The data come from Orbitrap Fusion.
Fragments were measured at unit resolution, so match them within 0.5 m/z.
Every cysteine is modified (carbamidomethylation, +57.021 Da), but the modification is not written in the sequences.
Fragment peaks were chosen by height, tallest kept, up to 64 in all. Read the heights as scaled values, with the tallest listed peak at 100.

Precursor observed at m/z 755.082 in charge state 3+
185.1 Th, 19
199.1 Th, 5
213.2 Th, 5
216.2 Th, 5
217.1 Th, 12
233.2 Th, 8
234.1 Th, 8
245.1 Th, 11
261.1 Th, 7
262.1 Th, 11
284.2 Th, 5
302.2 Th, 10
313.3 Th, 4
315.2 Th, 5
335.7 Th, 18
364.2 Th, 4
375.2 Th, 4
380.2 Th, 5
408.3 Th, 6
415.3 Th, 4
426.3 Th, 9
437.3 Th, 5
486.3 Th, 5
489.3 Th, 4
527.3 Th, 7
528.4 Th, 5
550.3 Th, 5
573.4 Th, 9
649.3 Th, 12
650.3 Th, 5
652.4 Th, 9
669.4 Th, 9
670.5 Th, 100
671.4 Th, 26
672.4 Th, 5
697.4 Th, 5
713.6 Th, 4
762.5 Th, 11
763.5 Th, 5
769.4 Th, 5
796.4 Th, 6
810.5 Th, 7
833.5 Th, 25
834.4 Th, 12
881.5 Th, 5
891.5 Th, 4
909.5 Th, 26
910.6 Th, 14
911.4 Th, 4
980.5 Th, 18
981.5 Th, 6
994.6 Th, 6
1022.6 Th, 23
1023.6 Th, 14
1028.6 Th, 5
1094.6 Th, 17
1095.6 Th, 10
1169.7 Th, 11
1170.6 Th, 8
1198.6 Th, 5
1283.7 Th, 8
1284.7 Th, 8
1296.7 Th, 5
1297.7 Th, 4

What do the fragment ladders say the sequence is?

The neutral mass calculated from the precursor m/z 755.082 and charge 3+ is 2262.224 Da.

Stepping through the y ions from the C-terminus, beginning from water plus a proton (19.018):
y 185.1: +166.1 = a gap of unknown composition
y 313.3: +128.2 = K/Q
y 426.3: +113.0 = L/I
y 573.4: +147.1 = F
y 670.5: +97.1 = P
y 833.5: +163.0 = Y
y 980.5: +147.0 = F
y 1094.6: +114.1 = N
Gap between the last y ion and the whole peptide (MH+): 1168.6 = a gap of unknown composition

b fragments, read from the N-terminus, starting with one proton (1.007):
b2 213.2: +212.2 = a gap that may be D + P, or L/I + V (this step gives no order)
b 649.3: +436.1 = a gap of unknown composition
b 762.5: +113.2 = L/I
b 909.5: +147.0 = F
b 1022.6: +113.1 = L/I
b 1169.7: +147.1 = F
b 1283.7: +114.0 = N

These steps get as far as [212.2][436.1]LFLFNFYPFL(K/Q)[166.1], leaving the gaps open. L is written for L/I.

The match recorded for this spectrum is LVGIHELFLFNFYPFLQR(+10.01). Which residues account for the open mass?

LV weighs 212.152, for the gap of 212.2.
GIHE weighs 436.207, for the gap of 436.1.
R(+10.01) weighs 166.109, for the gap of 166.1.
The whole peptide comes to 2262.223 Da, against 2262.224 measured.

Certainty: 99%
Peaks accounted for:
185.1 → y(1)
313.3 → y(2)
426.3 → y(3)
573.4 → y(4)
670.5 → y(5)
335.7 → y(5)(2+)
833.5 → y(6)
980.5 → y(7)
1094.6 → y(8)
213.2 → b(2)
649.3 → b(6)
762.5 → b(7)
909.5 → b(8)
1022.6 → b(9)
1169.7 → b(10)
1283.7 → b(11)
408.3 → y(3)-H2O
652.4 → y(5)-H2O
891.5 → b(8)-H2O
881.5 → a(8)
650.3 → b(6) iso1
671.4 → y(5) iso1
763.5 → b(7) iso1
834.4 → y(6) iso1
910.6 → b(8) iso1
981.5 → y(7) iso1
1023.6 → b(9) iso1
1095.6 → y(8) iso1
1170.6 → b(10) iso1
1284.7 → b(11) iso1